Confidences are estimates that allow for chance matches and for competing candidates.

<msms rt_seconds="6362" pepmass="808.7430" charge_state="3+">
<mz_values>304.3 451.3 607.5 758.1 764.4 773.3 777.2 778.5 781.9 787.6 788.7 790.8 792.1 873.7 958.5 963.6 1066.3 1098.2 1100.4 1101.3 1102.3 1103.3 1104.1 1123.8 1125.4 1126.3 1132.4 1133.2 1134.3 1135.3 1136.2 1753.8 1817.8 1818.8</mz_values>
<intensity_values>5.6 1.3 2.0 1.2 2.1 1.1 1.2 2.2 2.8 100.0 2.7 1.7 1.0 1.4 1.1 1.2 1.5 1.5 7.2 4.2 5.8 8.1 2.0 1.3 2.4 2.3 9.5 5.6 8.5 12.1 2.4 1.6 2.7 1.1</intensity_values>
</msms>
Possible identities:
* (+304.21)-GM(+15.99)GLSMGTMIC(+57.02)GWDK(+304.21)R	moderate, 80%
* (+304.21)-GMGLSM(+15.99)GTMIC(+57.02)GWDK(+304.21)R	very low, 10%
Protein match: Proteasome subunit beta type-5 (PSMB5, P28074)
Protein positions: 151-166
Observed mass: 2423.207 Da
Assigned peaks (best match): 304.3 is y(2)^2 | 607.5 is y(2) | 764.4 is y(10)^2 | 1817.8 is b(14) | 1818.8 is b(14) M+1

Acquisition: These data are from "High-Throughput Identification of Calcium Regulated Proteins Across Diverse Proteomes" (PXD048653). Sample source (organism): Homo sapiens. Sample conditions: strain: HEK293T; material: cell lysate, soluble fraction after heating; treatment: thermal gradient 42-62 °C (PISA); fraction: 3. Cleaved with trypsin. MS/MS on Orbitrap Eclipse, fragmentation by CID. Low-resolution MS/MS; allow 0.5 m/z on fragment masses.